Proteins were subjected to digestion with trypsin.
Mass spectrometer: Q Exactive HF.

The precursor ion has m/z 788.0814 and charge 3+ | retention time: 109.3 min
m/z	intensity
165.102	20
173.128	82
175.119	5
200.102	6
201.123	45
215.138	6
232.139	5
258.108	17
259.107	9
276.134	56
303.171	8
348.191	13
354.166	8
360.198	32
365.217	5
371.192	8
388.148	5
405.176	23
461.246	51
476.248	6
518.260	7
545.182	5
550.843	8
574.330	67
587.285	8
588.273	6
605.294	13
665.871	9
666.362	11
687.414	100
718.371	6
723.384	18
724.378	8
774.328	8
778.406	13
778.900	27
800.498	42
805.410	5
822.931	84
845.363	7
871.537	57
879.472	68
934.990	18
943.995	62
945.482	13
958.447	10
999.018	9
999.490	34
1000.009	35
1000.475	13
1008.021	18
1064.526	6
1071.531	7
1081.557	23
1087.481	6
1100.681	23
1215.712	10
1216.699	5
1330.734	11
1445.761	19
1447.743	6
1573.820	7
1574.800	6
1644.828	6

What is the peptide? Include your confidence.
* SLFQELAQDDDTKAIIITGAGR (confidence 0.99)

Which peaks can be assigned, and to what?
  173.128 a2
  175.119 y1
  200.102 int AQ
  201.123 b2
  215.138 int IT
  232.139 y2
  258.108 int QE
  276.134 int FQ
  348.191 b3
  360.198 y4
  371.192 int QEL
  405.176 int FQE
  461.246 y5
  476.248 b4
  518.260 int LFQE
  550.843 y11²⁺
  574.330 y6
  587.285 b5-H2O
  588.273 b5-NH3
  605.294 b5
  665.871 y13²⁺
  687.414 y7
  718.371 b6
  723.384 y14²⁺
  778.406 y15-H2O²⁺
  778.900 y15-NH3²⁺
  800.498 y8
  822.931 y16²⁺
  871.537 y9
  879.472 y17²⁺
  934.990 y18-H2O²⁺
  943.995 y18²⁺
  999.018 y19-H2O²⁺
  1008.021 y19²⁺
  1081.557 y20²⁺
  1100.681 y11
  1215.712 y12
  1330.734 y13
  1445.761 y14
  1573.820 y15

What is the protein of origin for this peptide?
Enoyl-CoA hydratase (BATR1942_02825, A0ABN3ZBH4), residues 37 to 58.

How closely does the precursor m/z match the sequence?
Expected m/z 788.0798; deviation +2.0 ppm.

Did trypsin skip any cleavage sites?
Total missed: 1 (after K13).

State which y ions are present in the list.
y1, y2, y4, y5, y6, y7, y8, y9, y11, y12, y13, y14, y15, y16, y17, y18, y19 and y20.